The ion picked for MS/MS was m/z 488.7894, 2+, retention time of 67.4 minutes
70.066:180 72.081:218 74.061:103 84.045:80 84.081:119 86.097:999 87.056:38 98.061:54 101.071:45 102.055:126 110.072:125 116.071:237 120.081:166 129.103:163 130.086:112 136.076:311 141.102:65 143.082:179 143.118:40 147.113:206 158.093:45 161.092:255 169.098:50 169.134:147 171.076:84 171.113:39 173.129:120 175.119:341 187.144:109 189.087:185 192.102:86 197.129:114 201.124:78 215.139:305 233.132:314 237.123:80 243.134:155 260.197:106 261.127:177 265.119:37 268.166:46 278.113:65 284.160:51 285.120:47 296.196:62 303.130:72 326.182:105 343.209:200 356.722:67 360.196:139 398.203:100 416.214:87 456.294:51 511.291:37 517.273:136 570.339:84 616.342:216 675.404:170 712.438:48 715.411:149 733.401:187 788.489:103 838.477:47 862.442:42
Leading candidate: STLSNTILK, near certain, 98%
Mods: none
Molecular formula: C42H77N11O15
Monoisotopic mass: 975.5601 Da
Intensity explained: 33%
Organism: Caenorhabditis elegans
Measured neutral mass: 975.564 Da
Peak identities:
70.066 180 unassigned
72.081 218 unassigned
74.061 103 imm. T
84.045 80 unassigned
84.081 119 imm. K-NH3
86.097 999 imm. L/I
87.056 38 imm. N
98.061 54 unassigned
101.071 45 unassigned
102.055 126 unassigned
110.072 125 unassigned
116.071 237 unassigned
120.081 166 unassigned
129.103 163 y1-H2O
130.086 112 y1-NH3
136.076 311 unassigned
141.102 65 unassigned
143.082 179 unassigned
143.118 40 unassigned
147.113 206 y1
158.093 45 unassigned
161.092 255 a2
169.098 50 unassigned
169.134 147 unassigned
171.076 84 b2-H2O
171.113 39 unassigned
173.129 120 unassigned
175.119 341 unassigned
187.144 109 unassigned
189.087 185 b2
192.102 86 unassigned
197.129 114 unassigned
201.124 78 unassigned
215.139 305 unassigned
233.132 314 unassigned
237.123 80 unassigned
243.134 155 unassigned
260.197 106 y2
261.127 177 unassigned
265.119 37 unassigned
268.166 46 unassigned
278.113 65 unassigned
284.160 51 b3-H2O
285.120 47 internal SNT-H2O
296.196 62 unassigned
303.130 72 internal SNT
326.182 105 unassigned
343.209 200 unassigned
356.722 67 unassigned
360.196 139 unassigned
398.203 100 unassigned
416.214 87 internal TLSN
456.294 51 unassigned
511.291 37 unassigned
517.273 136 unassigned
570.339 84 unassigned
616.342 216 unassigned
675.404 170 y6
712.438 48 unassigned
715.411 149 unassigned
733.401 187 unassigned
788.489 103 y7
838.477 47 unassigned
862.442 42 unassigned

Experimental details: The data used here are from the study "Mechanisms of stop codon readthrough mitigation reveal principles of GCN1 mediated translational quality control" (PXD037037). Species in the dataset: Caenorhabditis elegans and Homo sapiens. Proteins were subjected to digestion with trypsin. Data were collected with HCD fragmentation on Q Exactive HF.